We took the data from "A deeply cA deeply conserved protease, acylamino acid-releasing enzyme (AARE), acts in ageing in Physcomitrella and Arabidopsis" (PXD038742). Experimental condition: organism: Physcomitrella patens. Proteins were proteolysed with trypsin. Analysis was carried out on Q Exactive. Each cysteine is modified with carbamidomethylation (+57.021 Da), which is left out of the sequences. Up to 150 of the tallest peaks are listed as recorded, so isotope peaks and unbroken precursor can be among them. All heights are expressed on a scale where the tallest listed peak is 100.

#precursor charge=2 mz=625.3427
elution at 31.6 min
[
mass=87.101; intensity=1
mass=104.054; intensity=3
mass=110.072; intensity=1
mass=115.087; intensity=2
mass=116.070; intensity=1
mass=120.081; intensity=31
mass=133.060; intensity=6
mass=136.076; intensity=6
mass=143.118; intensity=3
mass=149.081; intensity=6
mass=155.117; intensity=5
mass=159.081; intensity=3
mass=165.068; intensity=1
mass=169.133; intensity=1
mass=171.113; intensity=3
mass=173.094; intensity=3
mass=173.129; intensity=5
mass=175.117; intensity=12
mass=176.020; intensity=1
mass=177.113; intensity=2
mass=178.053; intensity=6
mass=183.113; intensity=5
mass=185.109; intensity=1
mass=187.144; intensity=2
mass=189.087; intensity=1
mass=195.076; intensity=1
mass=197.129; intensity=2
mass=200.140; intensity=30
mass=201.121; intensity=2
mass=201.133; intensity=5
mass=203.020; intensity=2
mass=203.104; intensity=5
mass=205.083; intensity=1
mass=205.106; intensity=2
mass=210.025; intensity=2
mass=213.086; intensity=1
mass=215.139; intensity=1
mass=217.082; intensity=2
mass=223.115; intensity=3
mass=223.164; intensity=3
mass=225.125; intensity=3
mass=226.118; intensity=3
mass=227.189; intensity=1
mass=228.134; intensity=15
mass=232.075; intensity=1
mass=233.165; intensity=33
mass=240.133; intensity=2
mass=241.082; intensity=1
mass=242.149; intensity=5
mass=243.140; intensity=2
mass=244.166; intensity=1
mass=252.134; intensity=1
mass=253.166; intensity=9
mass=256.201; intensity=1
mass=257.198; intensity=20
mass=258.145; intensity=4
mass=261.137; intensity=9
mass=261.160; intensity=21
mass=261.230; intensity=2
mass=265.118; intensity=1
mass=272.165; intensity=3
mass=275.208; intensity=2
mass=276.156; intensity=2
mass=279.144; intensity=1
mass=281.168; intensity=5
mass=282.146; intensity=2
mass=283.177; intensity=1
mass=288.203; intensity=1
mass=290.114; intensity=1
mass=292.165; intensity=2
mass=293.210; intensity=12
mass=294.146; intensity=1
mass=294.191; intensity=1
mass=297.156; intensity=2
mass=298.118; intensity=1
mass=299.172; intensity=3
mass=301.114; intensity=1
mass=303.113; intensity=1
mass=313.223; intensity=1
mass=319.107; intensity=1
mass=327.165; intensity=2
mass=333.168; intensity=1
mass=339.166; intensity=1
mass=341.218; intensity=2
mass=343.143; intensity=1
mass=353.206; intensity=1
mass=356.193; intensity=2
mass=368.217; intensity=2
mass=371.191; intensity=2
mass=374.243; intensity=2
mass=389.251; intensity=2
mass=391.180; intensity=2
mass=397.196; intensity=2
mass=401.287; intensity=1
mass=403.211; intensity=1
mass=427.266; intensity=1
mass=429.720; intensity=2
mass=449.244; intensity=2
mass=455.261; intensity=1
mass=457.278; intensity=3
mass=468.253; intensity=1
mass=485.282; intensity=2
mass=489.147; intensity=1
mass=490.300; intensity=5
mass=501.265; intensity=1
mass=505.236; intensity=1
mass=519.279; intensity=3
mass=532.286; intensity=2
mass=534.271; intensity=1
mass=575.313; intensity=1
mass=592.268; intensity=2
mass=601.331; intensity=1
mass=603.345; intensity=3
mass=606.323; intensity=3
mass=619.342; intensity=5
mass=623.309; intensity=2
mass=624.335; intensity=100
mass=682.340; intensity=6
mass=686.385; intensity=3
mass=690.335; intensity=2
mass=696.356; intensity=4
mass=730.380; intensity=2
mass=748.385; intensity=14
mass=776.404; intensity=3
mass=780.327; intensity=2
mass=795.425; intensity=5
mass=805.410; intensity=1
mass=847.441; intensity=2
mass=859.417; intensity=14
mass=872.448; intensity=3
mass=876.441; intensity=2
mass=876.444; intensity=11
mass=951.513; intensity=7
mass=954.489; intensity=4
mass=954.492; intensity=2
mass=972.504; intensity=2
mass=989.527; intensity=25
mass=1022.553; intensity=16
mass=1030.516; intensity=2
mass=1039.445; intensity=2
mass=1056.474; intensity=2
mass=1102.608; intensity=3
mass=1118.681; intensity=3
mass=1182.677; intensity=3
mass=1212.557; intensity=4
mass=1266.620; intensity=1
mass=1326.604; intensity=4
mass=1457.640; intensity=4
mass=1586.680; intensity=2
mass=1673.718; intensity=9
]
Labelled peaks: 120.081 -> imm(F), 233.165 -> a2, 257.198 -> y2-H2O, 261.160 -> b2, 275.208 -> y2, 371.191 -> int. LQE, 374.243 -> b3, 389.251 -> y3, 429.720 -> y7-H2O^2+, 490.300 -> y4, 601.331 -> y5-H2O, 619.342 -> y5, 730.380 -> y6-H2O, 748.385 -> y6, 859.417 -> y7-NH3, 876.441 -> y7, 972.504 -> y8-NH3, 989.527 -> y8, 1102.608 -> y9
First choice: FLLQEETNKK
Confidence: secure
Modifications: none; Chemical formula: C56H92N14O18; Intensity explained: 27%; Measured neutral mass: 1248.671 Da; Peptide ends: one end was not made by the enzyme